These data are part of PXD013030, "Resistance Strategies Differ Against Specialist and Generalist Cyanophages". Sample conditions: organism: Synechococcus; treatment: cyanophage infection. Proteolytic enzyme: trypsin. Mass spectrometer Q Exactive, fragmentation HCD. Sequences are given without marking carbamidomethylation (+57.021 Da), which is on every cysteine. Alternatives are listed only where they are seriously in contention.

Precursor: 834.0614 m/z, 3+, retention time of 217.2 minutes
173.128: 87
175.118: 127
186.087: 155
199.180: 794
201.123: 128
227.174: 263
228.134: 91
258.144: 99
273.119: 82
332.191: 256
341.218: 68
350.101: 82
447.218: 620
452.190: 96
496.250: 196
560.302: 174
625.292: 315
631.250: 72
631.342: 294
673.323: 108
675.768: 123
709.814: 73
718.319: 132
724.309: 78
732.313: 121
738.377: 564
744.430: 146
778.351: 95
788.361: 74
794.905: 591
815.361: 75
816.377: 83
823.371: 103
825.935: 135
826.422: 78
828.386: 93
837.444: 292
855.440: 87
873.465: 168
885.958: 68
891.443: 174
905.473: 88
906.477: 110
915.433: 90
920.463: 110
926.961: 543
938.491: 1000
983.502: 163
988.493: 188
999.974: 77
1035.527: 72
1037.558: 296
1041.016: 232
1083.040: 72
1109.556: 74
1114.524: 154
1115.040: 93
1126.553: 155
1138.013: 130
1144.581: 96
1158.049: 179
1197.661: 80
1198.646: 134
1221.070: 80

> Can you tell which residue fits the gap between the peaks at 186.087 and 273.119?
For a gap of 87.032, the match is serine (S), with residue mass 87.032.

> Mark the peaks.
175.118 [y1+ +R] | 496.250 [y4+ +SAY] | 625.292 [y5+ +E] | 738.377 [y6+ +I] | 837.444 [y7+ +V] | 938.491 [y8+ +T] | 1037.558 [y9+ +V] | 891.443 [y15++] | 926.961 [y16++ +A] | 983.502 [y17++ +I] | 1041.016 [y18++ +D] | 1114.524 [y19++ +M(+15.99)] | 1158.049 [y20++ +S] | 186.087 [b2+ +AN] | 273.119 [b3+ +S] | 675.768 [b12++] | 732.313 [b13++ +L] | 823.371 [b15-H2O++] | 828.386 [prec-NH3+++] | 173.128 [int. VT-CO] | 201.123 [int. VT] | 228.134 [int. NL] | 350.101 [int. SM(+15.99)D]

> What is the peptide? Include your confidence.
1) ANSM(+15.99)DIAMDRDNLVTVIESAYR - 99%

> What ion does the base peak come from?
The peak at m/z 938.491 comes from y8+, that is, the last 8 residues (TVIESAYR), charge 1+.